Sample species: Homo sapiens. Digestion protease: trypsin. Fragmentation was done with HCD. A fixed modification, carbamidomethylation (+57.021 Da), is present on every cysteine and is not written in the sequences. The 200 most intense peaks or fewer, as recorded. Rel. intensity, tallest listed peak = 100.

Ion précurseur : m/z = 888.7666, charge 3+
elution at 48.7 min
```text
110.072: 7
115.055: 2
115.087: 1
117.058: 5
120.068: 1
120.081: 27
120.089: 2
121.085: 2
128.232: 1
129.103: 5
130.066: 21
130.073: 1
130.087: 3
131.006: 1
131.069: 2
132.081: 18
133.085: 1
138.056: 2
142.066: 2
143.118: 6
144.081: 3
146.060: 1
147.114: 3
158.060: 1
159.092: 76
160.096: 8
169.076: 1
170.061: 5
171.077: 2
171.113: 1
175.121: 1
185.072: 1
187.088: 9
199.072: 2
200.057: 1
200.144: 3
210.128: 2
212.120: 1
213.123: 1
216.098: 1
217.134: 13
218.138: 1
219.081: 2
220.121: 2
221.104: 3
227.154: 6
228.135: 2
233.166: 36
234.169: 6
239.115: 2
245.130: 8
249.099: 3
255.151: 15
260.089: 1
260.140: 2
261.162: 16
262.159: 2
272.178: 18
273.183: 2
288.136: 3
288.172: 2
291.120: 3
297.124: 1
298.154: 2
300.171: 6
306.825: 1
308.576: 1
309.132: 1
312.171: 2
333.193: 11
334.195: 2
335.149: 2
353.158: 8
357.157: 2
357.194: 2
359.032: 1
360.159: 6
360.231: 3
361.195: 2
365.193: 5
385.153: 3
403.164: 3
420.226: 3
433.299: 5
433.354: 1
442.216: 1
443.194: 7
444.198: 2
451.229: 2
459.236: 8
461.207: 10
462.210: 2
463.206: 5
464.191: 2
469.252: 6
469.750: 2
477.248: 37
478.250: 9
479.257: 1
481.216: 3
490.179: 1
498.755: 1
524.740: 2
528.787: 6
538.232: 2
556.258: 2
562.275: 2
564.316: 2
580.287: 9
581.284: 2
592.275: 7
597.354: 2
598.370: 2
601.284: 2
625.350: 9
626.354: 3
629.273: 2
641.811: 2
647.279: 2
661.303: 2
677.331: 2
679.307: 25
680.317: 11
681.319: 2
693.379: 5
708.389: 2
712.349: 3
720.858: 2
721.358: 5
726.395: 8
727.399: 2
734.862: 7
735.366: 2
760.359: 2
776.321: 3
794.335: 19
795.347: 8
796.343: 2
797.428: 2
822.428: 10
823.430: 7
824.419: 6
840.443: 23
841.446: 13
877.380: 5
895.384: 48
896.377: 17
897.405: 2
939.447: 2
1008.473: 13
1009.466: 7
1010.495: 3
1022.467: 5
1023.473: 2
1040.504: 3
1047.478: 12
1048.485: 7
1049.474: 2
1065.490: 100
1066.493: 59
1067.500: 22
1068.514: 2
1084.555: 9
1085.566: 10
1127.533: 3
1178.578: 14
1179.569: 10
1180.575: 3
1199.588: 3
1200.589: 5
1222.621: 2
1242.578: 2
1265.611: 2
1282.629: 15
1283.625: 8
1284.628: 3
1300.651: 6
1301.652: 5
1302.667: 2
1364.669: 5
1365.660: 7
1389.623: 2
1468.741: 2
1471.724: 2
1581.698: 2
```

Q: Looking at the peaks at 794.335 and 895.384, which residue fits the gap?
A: Gap: 101.049 | Match: threonine (T) | Residue mass: 101.048

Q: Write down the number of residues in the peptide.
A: A total of 23 residues.

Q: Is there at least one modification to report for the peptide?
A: Yep: deamidation on N10.

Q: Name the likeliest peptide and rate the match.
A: FIVQHTNPFN[+0.9840]TWIGLTDSDGSWK - 99%

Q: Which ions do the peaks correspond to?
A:
- 1065.490: y10
- 159.092: Imm-W
- 1066.493: y10 iso1
- 895.384: y8
- 477.248: y4
- 233.166: a2
- 120.081: Imm-F
- 679.307: y6
- 840.443: b7
- 1067.500: y10 iso2
- 794.335: y7
- 272.178: internal WI-CO
- 261.162: b2
- 1282.629: b11-H2O
- 1178.578: y11
- 217.134: internal PF-CO
- 1008.473: y9
- 841.446: b7 iso1
- 1047.478: y10-H2O
- 333.193: y2
- 461.207: internal PFN[+0.9840]T
- 1085.566: b9 iso1
- 822.428: b7-H2O
- 478.250: y4 iso1
- 625.350: b5
- 1084.555: b9
- 726.395: b6
- 245.130: internal PF
- 160.096: Imm-W iso1
- 1283.625: b11-H2O iso1
- 353.158: internal HTN
- 459.236: y4-H2O
- 1048.485: y10-H2O iso1
- 823.430: b7-H2O iso1
- 110.072: Imm-H
- 734.862: b12-H2O++
- 592.275: y5
- 360.159: internal PFN[+0.9840]
- 234.169: a2 iso1
- 300.171: internal WI
- 143.118: internal IG-CO
- 1300.651: b11
- 469.252: b8++
- 365.193: internal VQH
- 1364.669: y12
- 877.380: y8-H2O
- 1301.652: b11 iso1
- 129.103: y1-H2O
- 385.153: internal N[+0.9840]TW-H2O
- 130.087: y1-NH3
- 221.104: internal HT-H2O
- 1284.628: b11-H2O iso2
- 1199.588: b10
- 626.354: b5 iso1
- 360.231: b3
- 420.226: y3
- 147.114: y1
- 481.216: internal QHTN
- 776.321: y7-H2O
- 403.164: internal N[+0.9840]TW
- 288.136: internal TW
- 260.140: internal TW-CO
- 597.354: a5
- 335.149: internal HTN-H2O
- 661.303: y6-H2O
- 708.389: b6-H2O
- 228.135: internal VQ
- 121.085: Imm-F iso1
- 735.366: b12-H2O++ iso1
- 727.399: b6 iso1
- 239.115: internal HT
- 641.811: b11-H2O++
- 462.210: internal PFN[+0.9840]T iso1
- 334.195: y2 iso1
- 524.740: y10-NH3++
- 357.194: internal WIG
- 273.183: internal WI-CO iso1
- 469.750: b8++ iso1
- 479.257: y4 iso2
- 218.138: internal PF-CO iso1
- 171.113: internal IG
- 216.098: internal TN
- 260.089: internal SDG

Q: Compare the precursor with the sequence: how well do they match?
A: A theoretical m/z of 888.7625 puts the error at +4.6 ppm.

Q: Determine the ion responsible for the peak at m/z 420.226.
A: m/z 420.226 represents y3, namely the last 3 residues (SWK), charge 1+.

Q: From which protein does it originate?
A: Asialoglycoprotein receptor 2 (ASGR2, P07307), residues 223 to 245.